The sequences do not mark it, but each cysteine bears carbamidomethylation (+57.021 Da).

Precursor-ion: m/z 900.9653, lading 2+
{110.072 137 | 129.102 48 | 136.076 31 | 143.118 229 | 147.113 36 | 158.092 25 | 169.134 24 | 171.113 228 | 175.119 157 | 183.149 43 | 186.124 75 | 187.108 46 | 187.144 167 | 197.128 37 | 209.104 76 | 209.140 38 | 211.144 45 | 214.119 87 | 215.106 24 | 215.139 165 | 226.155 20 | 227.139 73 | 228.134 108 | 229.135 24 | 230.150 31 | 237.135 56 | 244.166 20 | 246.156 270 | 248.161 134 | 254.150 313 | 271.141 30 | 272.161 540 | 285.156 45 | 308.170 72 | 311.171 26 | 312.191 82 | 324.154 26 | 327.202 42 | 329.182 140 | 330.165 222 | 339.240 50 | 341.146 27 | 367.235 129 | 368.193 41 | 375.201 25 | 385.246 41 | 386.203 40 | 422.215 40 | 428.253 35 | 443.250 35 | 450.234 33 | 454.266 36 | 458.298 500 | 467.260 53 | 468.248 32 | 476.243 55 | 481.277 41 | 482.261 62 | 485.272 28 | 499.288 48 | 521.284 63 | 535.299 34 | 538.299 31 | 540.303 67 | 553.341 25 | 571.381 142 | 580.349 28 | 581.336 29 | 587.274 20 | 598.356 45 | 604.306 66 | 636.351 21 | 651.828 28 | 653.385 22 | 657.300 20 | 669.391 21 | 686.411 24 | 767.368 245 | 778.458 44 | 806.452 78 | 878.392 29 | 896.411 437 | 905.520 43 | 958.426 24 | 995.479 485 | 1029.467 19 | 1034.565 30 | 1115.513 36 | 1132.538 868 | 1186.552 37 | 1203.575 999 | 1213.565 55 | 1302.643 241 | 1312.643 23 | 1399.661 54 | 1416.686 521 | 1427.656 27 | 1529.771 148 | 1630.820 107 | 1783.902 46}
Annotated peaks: y(1) at 175.119, y(2) at 246.156, y(3) at 375.201, y(4) at 476.243, y(5) at 604.306, y(6) at 767.368, y(7) at 896.411, y(8) at 995.479, y(9) at 1132.538, y(10) at 1203.575, y(11) at 1302.643, y(11) 2+ at 651.828, y(12) at 1416.686, y(13) at 1529.771, y(14) at 1630.820, b(2) at 171.113, b(3) at 272.161, b(4) at 385.246, b(5) at 499.288, b(6) at 598.356, b(7) at 669.391, b(8) at 806.452, b(9) at 905.520, b(10) at 1034.565, y(1)-NH3 at 158.092, y(5)-NH3 at 587.274, y(7)-H2O at 878.392, y(9)-NH3 at 1115.513, y(10)-NH3 at 1186.552, y(12)-NH3 at 1399.661, b(3)-H2O at 254.150, b(4)-H2O at 367.235, b(5)-H2O at 481.277, b(5)-NH3 at 482.261, b(6)-H2O at 580.349, b(6)-NH3 at 581.336, a(2) at 143.118, a(3) at 244.166, a(8) at 778.458, NV-CO internal at 186.124, IT-CO internal at 187.144, IT-H2O internal at 197.128, AH internal at 209.104, HV-CO internal at 209.140, NV internal at 214.119, IT internal at 215.139, IN internal at 228.134, HV internal at 237.135, NVA internal at 285.156, VAH internal at 308.170, TIN-H2O internal at 311.171, INV internal at 327.202, TIN internal at 329.182, NVAH internal at 422.215, TINV internal at 428.253, imm H at 110.072, imm Y at 136.076
Ranked matches:
* GITINVAHVEYQTEAR (confidence 0.99)
Chemical formula: C78H125N23O26
Intensity explained: 77%
Precursor neutral mass: 1799.916 Da

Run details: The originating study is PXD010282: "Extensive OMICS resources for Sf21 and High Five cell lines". Organisms in this study: Spodoptera frugiperda and Trichoplusia ni. The sample: strain: Sf21; material: cells; extract: tryptic peptides, high pH reversed-phase prefractionated; method: MaxQuant Andromeda peak list, HCD FTMS. Digestion protease: trypsin. The software merged each recognised isotope cluster into one peak at charge 1.